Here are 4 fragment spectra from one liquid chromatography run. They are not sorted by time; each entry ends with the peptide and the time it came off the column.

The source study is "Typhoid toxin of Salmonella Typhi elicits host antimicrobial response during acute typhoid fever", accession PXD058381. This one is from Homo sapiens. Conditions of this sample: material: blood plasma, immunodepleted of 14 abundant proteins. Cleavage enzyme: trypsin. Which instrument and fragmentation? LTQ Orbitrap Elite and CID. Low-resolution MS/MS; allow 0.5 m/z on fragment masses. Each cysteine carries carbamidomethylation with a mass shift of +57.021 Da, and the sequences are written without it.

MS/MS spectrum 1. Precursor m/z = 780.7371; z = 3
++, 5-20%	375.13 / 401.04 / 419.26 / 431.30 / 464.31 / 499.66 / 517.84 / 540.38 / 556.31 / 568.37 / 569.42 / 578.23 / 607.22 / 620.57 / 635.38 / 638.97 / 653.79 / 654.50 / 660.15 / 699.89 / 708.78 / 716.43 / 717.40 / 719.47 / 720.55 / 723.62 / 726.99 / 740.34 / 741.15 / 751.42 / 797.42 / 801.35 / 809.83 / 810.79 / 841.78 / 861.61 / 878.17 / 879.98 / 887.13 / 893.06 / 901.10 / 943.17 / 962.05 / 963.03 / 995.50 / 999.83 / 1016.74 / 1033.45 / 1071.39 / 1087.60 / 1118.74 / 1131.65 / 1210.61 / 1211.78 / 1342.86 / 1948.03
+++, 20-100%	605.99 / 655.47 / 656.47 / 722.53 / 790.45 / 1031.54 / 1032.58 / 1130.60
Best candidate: RQLGLPGPPDVPDHAAYHPFR
P(correct): 99%
Interpreted peaks:
ion	m/z
y_11^2+	655.47
b_10	1031.54
b_10 iso1	1032.58
y_10^2+	605.99
y_6	790.45
b_11	1130.60
b_7	722.53
y_16^2+	887.13
b_11 iso1	1131.65
y_14^2+	809.83
y_10	1210.61
b_5	568.37
y_8^2+	499.66
a_5 or y_14^3+	540.38
y_3	419.26
b_13	1342.86
b_14^2+	740.34
b_7 iso1	723.62
y_5	719.47
y_4	556.31
y_16-H2O^2+	878.17
y_7	861.61
b_5 iso1	569.42
b_17^2+	893.06
RT: 52.5 min

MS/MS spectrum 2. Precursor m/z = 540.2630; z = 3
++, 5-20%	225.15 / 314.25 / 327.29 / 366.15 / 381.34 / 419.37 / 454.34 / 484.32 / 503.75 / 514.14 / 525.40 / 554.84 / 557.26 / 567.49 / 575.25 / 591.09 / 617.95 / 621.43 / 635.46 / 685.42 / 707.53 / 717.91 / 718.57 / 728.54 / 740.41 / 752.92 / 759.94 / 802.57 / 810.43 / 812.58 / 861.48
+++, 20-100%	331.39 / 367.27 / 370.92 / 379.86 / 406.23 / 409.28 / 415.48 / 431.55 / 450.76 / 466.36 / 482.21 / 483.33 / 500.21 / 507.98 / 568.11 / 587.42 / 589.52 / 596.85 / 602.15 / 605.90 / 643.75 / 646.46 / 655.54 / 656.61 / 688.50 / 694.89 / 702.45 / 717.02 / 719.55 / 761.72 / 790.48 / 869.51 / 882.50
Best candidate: PPDVPDHAAYHPFR
P(correct): 99%
Interpreted peaks:
ion	m/z
y_13^2+	761.72
b_7^2+	379.86
y_13^3+	507.98
b_7-H2O^2+	370.92
y_6	790.48
b_8^2+	415.48
y_8^2+	500.21
y_11^2+	655.54
y_10^2+	605.90
b_4	409.28
y_5	719.55
b_9^2+	450.76
y_9^2+	557.26
y_7	861.48
b_6	621.43
y_3	419.37
RT: 57.4 min

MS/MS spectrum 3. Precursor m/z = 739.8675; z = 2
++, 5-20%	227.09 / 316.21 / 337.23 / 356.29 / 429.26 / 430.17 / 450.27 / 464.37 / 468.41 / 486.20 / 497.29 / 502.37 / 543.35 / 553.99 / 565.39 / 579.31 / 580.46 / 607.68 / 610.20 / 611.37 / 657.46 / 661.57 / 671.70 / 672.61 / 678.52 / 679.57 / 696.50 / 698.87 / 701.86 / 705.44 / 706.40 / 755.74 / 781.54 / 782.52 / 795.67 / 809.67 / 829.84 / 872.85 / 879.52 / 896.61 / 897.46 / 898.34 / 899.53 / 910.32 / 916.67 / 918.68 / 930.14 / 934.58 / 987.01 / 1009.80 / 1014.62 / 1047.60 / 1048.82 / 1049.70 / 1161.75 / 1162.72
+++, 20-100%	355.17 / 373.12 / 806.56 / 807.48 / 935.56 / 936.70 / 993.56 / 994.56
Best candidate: [Formyl]-ESQLPTVMDFRK
P(correct): 85%
Interpreted peaks:
ion	m/z
y_8	993.56
y_8 iso1	994.56
b_3-H2O	355.17
b_3	373.12
y_5	696.50
b_4	486.20
y_3	450.27
y_7	896.61
y_4	565.39
y_9^2+	553.99
y_11^2+	661.57
b_4-H2O	468.41
y_7-NH3	879.52
b_2-H2O	227.09
y_8^2+	497.29
RT: 74.0 min

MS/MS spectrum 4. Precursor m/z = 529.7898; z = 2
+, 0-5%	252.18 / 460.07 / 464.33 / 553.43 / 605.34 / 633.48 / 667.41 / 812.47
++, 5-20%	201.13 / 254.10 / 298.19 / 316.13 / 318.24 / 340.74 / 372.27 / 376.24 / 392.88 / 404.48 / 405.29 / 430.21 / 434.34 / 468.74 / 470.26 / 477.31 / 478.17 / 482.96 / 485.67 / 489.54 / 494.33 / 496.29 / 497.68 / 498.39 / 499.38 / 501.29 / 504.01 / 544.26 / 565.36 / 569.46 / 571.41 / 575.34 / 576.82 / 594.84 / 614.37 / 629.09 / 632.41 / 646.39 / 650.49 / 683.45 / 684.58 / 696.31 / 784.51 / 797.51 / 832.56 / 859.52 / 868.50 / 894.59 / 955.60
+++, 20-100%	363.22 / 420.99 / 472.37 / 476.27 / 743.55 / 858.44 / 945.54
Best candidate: LSS[Formyl]PAVITDK
P(correct): 85%
Interpreted peaks:
ion	m/z
y_8	858.44
y_7	743.55
y_8-H2O^2+	420.99
y_4	476.27
y_3	363.22
y_9	945.54
b_7	696.31
b_3-H2O	298.19
b_8	797.51
y_8 iso1	859.52
y_5	575.34
b_3	316.13
b_2	201.13
y_7^2+	372.27
y_4 iso1	477.31
y_6	646.39
b_9-H2O	894.59
b_6-H2O	565.36
RT: 39.3 min